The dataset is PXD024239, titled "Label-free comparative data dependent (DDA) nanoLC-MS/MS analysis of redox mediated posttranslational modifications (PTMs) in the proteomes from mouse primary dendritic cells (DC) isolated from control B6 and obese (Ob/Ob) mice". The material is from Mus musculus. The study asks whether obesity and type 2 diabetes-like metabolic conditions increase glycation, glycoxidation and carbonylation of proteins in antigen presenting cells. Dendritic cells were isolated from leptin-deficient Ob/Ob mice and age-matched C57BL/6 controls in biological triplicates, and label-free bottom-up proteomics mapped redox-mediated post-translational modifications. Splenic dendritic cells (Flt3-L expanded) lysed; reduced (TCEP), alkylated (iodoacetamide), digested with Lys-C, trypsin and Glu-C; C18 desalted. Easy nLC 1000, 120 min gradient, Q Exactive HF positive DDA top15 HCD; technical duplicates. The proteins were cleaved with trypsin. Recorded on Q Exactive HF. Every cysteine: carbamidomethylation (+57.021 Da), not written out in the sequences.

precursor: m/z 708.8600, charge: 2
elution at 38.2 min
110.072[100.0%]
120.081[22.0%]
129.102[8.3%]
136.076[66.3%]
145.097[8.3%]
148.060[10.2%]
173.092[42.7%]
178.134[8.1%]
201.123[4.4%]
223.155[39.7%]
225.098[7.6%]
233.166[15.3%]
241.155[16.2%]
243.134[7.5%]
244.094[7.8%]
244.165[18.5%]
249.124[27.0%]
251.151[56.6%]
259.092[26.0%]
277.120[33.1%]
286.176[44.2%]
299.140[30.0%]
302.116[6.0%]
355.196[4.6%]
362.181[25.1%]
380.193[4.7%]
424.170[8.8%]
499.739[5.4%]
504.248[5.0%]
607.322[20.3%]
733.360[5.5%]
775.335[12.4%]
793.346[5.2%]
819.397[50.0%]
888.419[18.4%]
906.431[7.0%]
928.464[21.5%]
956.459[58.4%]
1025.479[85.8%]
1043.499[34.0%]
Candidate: HLEINPDHSIIE
Assignment confidence: confident, 99%
Mods: none | Formula: C62H97N17O21 | Monoisotopic mass: 1415.7045 Da | Intensity explained: 54% | Species: Mus musculus | Observed mass: 1415.705 Da
Labelled peaks:
110.072[100.0%] "imm. H"
120.081[22.0%] "n/a"
129.102[8.3%] "n/a"
136.076[66.3%] "n/a"
145.097[8.3%] "n/a"
148.060[10.2%] "y1"
173.092[42.7%] "n/a"
178.134[8.1%] "n/a"
201.123[4.4%] "int. SI"
223.155[39.7%] "a2"
225.098[7.6%] "int. HS"
233.166[15.3%] "n/a"
241.155[16.2%] "n/a"
243.134[7.5%] "y2-H2O"
244.094[7.8%] "n/a"
244.165[18.5%] "n/a"
249.124[27.0%] "n/a"
251.151[56.6%] "b2"
259.092[26.0%] "n/a"
277.120[33.1%] "n/a"
286.176[44.2%] "n/a"
299.140[30.0%] "n/a"
302.116[6.0%] "n/a"
355.196[4.6%] "n/a"
362.181[25.1%] "b3-H2O"
380.193[4.7%] "b3"
424.170[8.8%] "n/a"
499.739[5.4%] "n/a"
504.248[5.0%] "n/a"
607.322[20.3%] "b5"
733.360[5.5%] "n/a"
775.335[12.4%] "n/a"
793.346[5.2%] "n/a"
819.397[50.0%] "b7"
888.419[18.4%] "n/a"
906.431[7.0%] "y8-H2O"
928.464[21.5%] "a8"
956.459[58.4%] "b8"
1025.479[85.8%] "b9-H2O"
1043.499[34.0%] "b9"